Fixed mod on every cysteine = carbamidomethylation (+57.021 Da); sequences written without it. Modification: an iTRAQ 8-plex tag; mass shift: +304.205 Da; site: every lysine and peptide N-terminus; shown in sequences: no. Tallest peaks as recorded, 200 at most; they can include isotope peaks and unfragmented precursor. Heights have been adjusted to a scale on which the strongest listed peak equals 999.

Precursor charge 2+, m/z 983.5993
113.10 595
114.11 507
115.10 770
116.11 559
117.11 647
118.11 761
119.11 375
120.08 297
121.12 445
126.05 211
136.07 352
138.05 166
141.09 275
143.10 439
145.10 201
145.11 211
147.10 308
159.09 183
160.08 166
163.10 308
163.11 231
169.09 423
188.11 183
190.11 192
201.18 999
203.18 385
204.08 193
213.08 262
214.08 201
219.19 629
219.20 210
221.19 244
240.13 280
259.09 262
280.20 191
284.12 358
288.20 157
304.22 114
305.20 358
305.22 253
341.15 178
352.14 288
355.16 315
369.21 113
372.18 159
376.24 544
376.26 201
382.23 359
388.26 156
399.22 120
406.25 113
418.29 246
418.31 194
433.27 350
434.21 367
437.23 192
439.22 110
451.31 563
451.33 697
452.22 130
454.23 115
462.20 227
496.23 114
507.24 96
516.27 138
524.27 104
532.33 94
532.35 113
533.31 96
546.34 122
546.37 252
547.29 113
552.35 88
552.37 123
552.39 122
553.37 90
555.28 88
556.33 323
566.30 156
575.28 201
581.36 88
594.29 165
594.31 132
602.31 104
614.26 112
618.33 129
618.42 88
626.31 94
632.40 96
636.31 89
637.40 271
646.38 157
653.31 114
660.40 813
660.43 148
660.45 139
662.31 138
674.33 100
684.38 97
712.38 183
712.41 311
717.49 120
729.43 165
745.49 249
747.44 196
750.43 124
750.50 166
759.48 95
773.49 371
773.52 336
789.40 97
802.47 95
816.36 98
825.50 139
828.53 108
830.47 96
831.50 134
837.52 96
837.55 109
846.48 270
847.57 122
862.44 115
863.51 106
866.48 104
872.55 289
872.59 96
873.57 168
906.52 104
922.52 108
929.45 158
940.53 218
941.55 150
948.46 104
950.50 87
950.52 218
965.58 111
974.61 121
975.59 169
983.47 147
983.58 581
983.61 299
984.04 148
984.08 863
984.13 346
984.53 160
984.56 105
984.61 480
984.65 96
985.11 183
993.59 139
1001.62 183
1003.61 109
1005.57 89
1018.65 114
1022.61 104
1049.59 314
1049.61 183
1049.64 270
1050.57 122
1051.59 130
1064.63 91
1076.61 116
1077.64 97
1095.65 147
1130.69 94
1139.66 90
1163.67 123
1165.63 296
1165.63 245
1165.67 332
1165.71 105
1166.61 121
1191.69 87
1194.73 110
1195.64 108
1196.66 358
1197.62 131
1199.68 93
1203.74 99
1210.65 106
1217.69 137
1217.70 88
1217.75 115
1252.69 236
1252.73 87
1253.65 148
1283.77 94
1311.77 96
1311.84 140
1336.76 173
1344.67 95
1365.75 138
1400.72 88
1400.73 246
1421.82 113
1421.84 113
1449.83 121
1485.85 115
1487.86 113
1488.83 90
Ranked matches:
#1 AGLNIVEQSLWK	0.90
Modified residues: only the fixed ones; Formula: C76[13C]14H148N22[15N]2O24; Calculated monoisotopic mass: 1965.1509 Da; Precursor mass error: +16.9 ppm; Intensity explained: 22%; Backbone bonds with an ion: 11 of 11; Measured neutral mass: 1965.184 Da; Residues whose order the peaks leave open: none
Interpreted peaks:
113.10,reporter
114.11,reporter
115.10,reporter
116.11,reporter
117.11,reporter
118.11,reporter
119.11,reporter
121.12,reporter
159.09,Imm-W
376.24,b(1)
433.27,b(2)
451.33,y(1)
546.37,b(3)
637.40,y(2)
660.40,b(4)
745.49,a(5)
750.50,y(3)
773.49,b(5)
837.52,y(4)
872.55,b(6)
965.58,y(5)
1076.61,y(6)-H2O
1199.68,b(9)-NH3
1311.77,b(10)-H2O

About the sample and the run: Species of origin: Arachis hypogaea. Sample conditions: run type: fraction series; material: shell; extract: high-pH reversed-phase peptide fraction; itraq channels: mixed treatment conditions. Enzyme used for proteolysis: trypsin. Instrument for these spectra: TripleTOF 5600.